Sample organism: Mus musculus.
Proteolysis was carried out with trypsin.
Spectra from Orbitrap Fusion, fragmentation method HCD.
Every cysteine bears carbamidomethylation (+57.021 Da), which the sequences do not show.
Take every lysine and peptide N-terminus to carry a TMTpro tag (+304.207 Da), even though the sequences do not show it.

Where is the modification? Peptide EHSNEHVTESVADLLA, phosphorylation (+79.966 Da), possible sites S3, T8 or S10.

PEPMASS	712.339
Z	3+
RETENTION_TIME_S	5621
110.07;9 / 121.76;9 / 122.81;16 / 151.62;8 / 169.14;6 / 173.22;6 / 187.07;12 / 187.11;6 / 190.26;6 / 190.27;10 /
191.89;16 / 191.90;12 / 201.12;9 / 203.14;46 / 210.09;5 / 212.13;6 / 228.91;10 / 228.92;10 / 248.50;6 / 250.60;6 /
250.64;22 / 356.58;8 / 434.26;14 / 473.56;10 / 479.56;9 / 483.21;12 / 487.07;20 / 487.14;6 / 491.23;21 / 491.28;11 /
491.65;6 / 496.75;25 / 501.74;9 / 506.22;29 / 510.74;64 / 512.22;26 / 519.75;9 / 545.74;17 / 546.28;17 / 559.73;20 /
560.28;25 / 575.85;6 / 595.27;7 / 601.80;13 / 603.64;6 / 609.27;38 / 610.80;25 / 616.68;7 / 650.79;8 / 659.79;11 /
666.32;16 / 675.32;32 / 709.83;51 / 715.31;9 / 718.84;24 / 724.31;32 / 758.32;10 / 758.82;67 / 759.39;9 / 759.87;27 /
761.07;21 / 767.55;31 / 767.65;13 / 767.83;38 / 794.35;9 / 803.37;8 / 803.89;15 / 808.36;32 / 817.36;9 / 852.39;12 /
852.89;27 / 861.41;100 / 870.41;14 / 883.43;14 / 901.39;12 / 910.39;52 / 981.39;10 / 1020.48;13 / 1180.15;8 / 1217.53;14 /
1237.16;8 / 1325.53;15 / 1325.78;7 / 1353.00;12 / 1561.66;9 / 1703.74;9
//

Fits S3, not T8: b6^2 at 559.73, b7^2 at 609.27 and b7 at 1217.53. The modification must be on S3, not on S10, to fit b6^2 at 559.73, b7^2 at 609.27 and b9^2 at 724.31. The modification is located at S3, i.e. EHS[Phospho]NEHVTESVADLLA.

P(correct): 99%
Fragment ions: 110.07 = imm H, 187.07 = internal AD, 187.11 = internal SV, 201.12 = internal VT, 203.14 = y2, 434.26 = b1, 510.74 = b6-H3PO4^2, 559.73 = b6^2, 560.28 = b7-H3PO4^2, 609.27 = b7^2, 610.80 = b8-H3PO4^2, 650.79 = b8-H2O^2, 659.79 = b8^2, 675.32 = b9-H3PO4^2, 715.31 = b9-H2O^2, 718.84 = b10-H3PO4^2, 724.31 = b9^2, 758.82 = b10-H2O^2, 767.83 = b10^2, 803.89 = b12-H3PO4^2, 808.36 = b11-H2O^2, 817.36 = b11^2, 852.89 = b12^2, 861.41 = b13-H3PO4^2, 883.43 = b5-H3PO4, 901.39 = b13-H2O^2, 910.39 = b13^2, 981.39 = b5, 1020.48 = b6-H3PO4, 1217.53 = b7